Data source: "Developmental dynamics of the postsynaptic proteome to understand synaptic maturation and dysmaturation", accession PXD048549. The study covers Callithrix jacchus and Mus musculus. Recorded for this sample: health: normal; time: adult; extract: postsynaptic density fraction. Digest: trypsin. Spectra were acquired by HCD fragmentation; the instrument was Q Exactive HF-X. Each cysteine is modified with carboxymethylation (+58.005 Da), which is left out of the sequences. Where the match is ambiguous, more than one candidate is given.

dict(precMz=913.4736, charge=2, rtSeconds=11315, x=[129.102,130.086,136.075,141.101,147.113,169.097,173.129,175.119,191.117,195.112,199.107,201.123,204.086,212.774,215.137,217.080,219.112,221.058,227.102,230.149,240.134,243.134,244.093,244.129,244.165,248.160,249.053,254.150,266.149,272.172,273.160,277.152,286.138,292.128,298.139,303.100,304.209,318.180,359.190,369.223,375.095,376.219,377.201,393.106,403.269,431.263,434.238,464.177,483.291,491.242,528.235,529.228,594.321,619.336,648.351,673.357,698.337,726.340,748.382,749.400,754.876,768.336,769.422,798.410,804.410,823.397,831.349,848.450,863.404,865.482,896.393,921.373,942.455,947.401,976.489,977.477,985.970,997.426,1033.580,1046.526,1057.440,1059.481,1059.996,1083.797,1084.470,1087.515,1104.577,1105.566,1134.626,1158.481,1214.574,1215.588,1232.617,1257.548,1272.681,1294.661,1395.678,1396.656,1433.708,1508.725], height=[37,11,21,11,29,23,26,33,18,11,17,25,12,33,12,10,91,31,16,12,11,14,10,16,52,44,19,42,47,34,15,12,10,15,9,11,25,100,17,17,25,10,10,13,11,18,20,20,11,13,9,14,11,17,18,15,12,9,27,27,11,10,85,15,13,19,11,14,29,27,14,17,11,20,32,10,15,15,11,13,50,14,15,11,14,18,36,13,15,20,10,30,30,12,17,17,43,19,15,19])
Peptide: FAVLYQQLDEKDQTK
Confidence: 99%
Modified residues: none; Precursor error: +3.8 ppm; Intensity explained: 35%; Backbone bonds with an ion: 12 of 14; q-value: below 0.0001; From protein: Receptor-type tyrosine-protein phosphatase zeta (PTPRZ1, A0A8I4A2K4); Protein positions: 346-360; Measured neutral mass: 1824.933 Da; Order not fixed by the main ion series: F1-A2
Peak annotations: 129.102: y1-H2O; 130.086: y1-NH3; 136.075: Y immonium; 147.113: y1; 191.117: a2; 219.112: b2; 230.149: y2-H2O; 248.160: y2; 318.180: b3; 359.190: y3-NH3; 376.219: y3; 403.269: a4; 431.263: b4; 491.242: y4; 594.321: b5; 619.336: y5; 698.337: y11^2+; 748.382: y6; 754.876: y12^2+; 804.410: y13^2+; 863.404: y7; 976.489: y8; 1087.515: y9-NH3; 1214.574: y10-H2O; 1215.588: y10-NH3; 1232.617: y10; 1395.678: y11; 1433.708: b12-NH3; 1508.725: y12